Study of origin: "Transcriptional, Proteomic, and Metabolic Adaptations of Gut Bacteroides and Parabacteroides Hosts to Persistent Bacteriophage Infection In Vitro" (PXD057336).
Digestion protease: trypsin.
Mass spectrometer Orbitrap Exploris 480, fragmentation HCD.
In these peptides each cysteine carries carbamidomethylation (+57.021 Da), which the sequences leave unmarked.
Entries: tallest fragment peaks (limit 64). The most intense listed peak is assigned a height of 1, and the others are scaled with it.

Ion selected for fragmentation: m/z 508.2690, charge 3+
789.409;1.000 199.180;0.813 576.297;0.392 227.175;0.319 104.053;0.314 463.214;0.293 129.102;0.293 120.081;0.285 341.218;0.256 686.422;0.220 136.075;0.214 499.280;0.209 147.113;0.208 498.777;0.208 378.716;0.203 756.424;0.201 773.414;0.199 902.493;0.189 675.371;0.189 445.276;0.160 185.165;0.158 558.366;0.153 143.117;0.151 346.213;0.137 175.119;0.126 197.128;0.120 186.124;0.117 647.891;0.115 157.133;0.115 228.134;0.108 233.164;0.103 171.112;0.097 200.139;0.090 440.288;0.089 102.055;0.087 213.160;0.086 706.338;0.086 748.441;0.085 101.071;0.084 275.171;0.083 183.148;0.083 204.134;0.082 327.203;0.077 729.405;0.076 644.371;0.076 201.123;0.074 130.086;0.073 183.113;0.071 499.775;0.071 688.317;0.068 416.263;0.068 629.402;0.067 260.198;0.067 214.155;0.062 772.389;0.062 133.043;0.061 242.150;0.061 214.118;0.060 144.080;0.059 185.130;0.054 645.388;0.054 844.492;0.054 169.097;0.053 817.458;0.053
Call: QVYSLDMGALVAGAK - 0.99
PTMs: none
Calculated monoisotopic mass: 1521.7861 Da
Bonds covered: 9 of 14
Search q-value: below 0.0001
Fragment ions: a1 101.07; imm. M 104.05; y1-H2O 129.10; y1-NH3 130.09; imm. Y 136.08; y1 147.11; a2 200.14; y2-NH3 201.12; b2 228.13; int GAL 242.15; y3 275.17; y4 346.21; y5 445.28; y6 558.37; y7 629.40; y8 686.42; b6-H2O 688.32; b6 706.34; y9 817.46
Likely also present: IINVLGSDGK, 2+, precursor 508.29. Ions: y2 204.13; b2 227.18; b3 341.22; b4 440.29; y5 463.21; y6 576.30; y7 675.37; y8 789.41; y9 902.49